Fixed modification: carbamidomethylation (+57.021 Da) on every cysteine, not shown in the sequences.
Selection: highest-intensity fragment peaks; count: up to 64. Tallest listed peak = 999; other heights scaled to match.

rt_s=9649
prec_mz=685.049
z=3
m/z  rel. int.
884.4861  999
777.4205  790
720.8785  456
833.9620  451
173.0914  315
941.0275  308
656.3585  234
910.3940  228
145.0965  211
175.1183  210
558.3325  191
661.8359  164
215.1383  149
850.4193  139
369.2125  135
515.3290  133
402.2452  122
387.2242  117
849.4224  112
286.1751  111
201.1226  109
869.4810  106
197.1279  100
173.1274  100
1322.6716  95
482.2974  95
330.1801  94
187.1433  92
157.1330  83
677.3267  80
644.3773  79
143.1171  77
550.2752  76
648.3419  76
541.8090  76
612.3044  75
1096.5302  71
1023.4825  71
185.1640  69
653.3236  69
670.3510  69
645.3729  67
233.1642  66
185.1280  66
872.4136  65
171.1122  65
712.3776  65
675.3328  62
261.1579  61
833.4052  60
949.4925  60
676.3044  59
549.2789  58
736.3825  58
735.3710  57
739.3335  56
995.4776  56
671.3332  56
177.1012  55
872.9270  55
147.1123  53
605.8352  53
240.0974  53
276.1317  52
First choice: TAITLLETQGRPVDAQALR
ID confidence: 99%
Other contenders: -
Chemical formula: C88H153N27O29
Theoretical neutral mass: 2052.1328 Da
Share of listed intensity explained: 62%
Bonds covered: 11 of 18
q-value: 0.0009
Stretches of unproven order: T1-A2, G10-R11, P12-D14, A15-L18
Fragment ions: [(145.10, "a2"), (157.13, "int AI-CO"), (173.09, "b2"), (175.12, "y1"), (185.13, "int AI"), (187.14, "int IT-CO"), (197.13, "int PV"), (215.14, "int IT"), (286.18, "b3"), (369.21, "b4-H2O"), (387.22, "b4"), (482.30, "b5-H2O"), (541.81, "y10++"), (558.33, "y5"), (605.84, "y11++"), (656.36, "y12++"), (720.88, "y13++"), (777.42, "y14++"), (833.96, "y15++"), (869.48, "y8"), (884.49, "y16++"), (941.03, "y17++")]

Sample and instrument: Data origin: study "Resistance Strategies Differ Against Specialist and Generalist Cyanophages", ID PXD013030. The sample: organism: Synechococcus; treatment: cyanophage infection. Digestion protease: trypsin. For these measurements the instrument was Q Exactive and fragmentation was done by HCD.